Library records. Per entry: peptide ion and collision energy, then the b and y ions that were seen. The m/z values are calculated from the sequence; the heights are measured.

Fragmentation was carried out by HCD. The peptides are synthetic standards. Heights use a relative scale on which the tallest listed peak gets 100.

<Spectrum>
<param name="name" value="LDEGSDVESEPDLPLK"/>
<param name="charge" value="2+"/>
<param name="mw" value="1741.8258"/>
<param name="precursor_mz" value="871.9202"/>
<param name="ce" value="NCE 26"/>
<mz>147.113 229.118 260.197 357.250 358.161 415.182 470.334 502.214 585.361 617.241 682.413 716.310 757.865 811.456 815.378 845.352 898.488 932.384 1027.531 1061.427 1126.599 1241.626 1273.507 1328.658 1385.679 1514.722</mz>
<intensity>12 30 3 75 12 7 28 3 3 23 87 19 9 17 3 12 67 5 100 13 35 30 5 15 26 6</intensity>
<annotation>"y1" "b2" "y2" "y3" "b3" "b4" "y4" "b5" "y5" "b6" "y6" "b7" "y14++" "y7" "y15++" "b8" "y8" "b9" "y9" "b10" "y10" "y11" "b12" "y12" "y13" "y14"</annotation>
</Spectrum>

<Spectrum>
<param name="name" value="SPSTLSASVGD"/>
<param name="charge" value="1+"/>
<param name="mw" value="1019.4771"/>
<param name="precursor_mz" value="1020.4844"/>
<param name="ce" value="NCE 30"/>
<mz>185.092 373.172 486.256 535.236 573.288 644.325 731.357</mz>
<intensity>24 47 100 14 33 57 33</intensity>
<annotation>"b2" "b4" "b5" "y6" "b6" "b7" "b8"</annotation>
</Spectrum>

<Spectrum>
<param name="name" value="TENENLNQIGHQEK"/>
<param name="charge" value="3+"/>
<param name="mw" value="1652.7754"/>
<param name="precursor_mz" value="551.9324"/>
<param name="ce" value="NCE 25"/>
<mz>147.113 231.098 299.651 345.140 356.193 404.214 420.222 474.183 477.244 533.786 541.273 588.226 590.807 598.294 655.328 701.310 711.378 712.350 776.871 839.437 943.412 953.480</mz>
<intensity>2 29 1 2 2 1 1 1 4 4 2 2 12 13 11 1 6 100 10 2 1 2</intensity>
<annotation>"y1" "b2" "y5++" "b3" "y6++" "y3" "y7++" "b4" "y8++" "y9++" "y4" "b5" "y10++" "y5" "y11++" "b6" "y6" "y12++" "y13++" "y7" "b8" "y8"</annotation>
</Spectrum>

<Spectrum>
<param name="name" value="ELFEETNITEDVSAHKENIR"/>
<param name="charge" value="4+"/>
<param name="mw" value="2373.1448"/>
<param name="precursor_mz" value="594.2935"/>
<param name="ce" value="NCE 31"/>
<mz>175.119 243.134 288.203 390.202 398.725 402.246 434.243 466.904 477.759 519.245 527.294 531.289 576.295 584.807 648.288 649.328 659.383 699.852 749.335 756.394 796.442 813.416 863.378 863.940 867.480 928.461 954.512 976.462 992.982 1053.580 1168.607 1398.697</mz>
<intensity>4 7 1 3 7 3 4 2 13 3 18 9 4 32 3 49 11 100 3 18 13 7 5 5 6 5 12 2 1 2 2 2</intensity>
<annotation>"y1" "b2" "y2" "b3" "y6++" "y3" "y7++" "y12+++" "y8++" "b4" "y9++" "y4" "y15+++" "y10++" "b5" "y11++" "y5" "y12++" "b6" "y13++" "y6" "y14++" "b7" "y15++" "y7" "y16++" "y8" "b8" "y17++" "y9" "y10" "y12"</annotation>
</Spectrum>

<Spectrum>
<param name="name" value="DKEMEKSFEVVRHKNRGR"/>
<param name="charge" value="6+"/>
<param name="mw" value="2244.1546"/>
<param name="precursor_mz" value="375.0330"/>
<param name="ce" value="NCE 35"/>
<mz>175.119 194.624 232.140 244.129 251.646 256.484 308.518 315.693 341.541 373.172 374.564 384.223 417.578 424.695 462.273 466.601 495.611 498.229 502.284 504.212 511.808 538.310 561.342 625.863 633.255 699.397 742.913</mz>
<intensity>20 1 7 13 7 2 9 14 79 24 100 25 46 2 2 23 60 1 2 3 2 4 3 5 2 1 2</intensity>
<annotation>"y1" "y3++" "y2" "b2" "y4++" "y6+++" "y7+++" "y5++" "y8+++" "b3" "y9+++" "y6++" "y10+++" "b7++" "y7++" "y11+++" "y12+++" "b8++" "y4" "b4" "y8++" "y13+++" "y9++" "y10++" "b5" "y11++" "y12++"</annotation>
</Spectrum>

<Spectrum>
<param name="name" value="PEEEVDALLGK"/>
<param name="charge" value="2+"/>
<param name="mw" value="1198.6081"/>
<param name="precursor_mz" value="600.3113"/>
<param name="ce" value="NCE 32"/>
<mz>147.113 204.134 227.103 317.218 430.302 485.188 501.340 584.256 616.366 715.435 770.320 844.477 883.404 973.520 996.488 1102.563</mz>
<intensity>87 72 100 49 16 29 21 6 28 32 16 35 13 77 10 56</intensity>
<annotation>"y1" "y2" "b2" "y3" "y4" "b4" "y5" "b5" "y6" "y7" "b7" "y8" "b8" "y9" "b9" "y10"</annotation>
</Spectrum>

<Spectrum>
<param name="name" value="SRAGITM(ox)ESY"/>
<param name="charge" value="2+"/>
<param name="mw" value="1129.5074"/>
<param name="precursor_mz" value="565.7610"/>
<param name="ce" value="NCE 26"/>
<mz>182.081 244.140 269.113 315.178 367.187 372.199 398.156 431.708 475.224 485.283 545.191 586.331 646.239 733.366 862.409 887.382 949.441</mz>
<intensity>85 12 77 4 15 4 11 49 74 63 10 42 14 62 100 6 71</intensity>
<annotation>"y1" "b2" "y2" "b3" "b7++" "b4" "y3" "b8++" "b9++" "b5" "y4" "b6" "y5" "b7" "b8" "y8" "b9"</annotation>
</Spectrum>

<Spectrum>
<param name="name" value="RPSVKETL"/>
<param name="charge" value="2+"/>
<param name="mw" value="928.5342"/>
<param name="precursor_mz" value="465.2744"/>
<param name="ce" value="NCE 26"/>
<mz>132.102 233.150 254.161 349.203 362.192 399.727 440.262 490.287 568.357 676.388 697.399 773.440 798.447</mz>
<intensity>11 50 5 17 4 100 26 5 42 2 63 8 5</intensity>
<annotation>"y1" "y2" "b2" "b6++" "y3" "b7++" "b4" "y4" "b5" "y6" "b6" "y7" "b7"</annotation>
</Spectrum>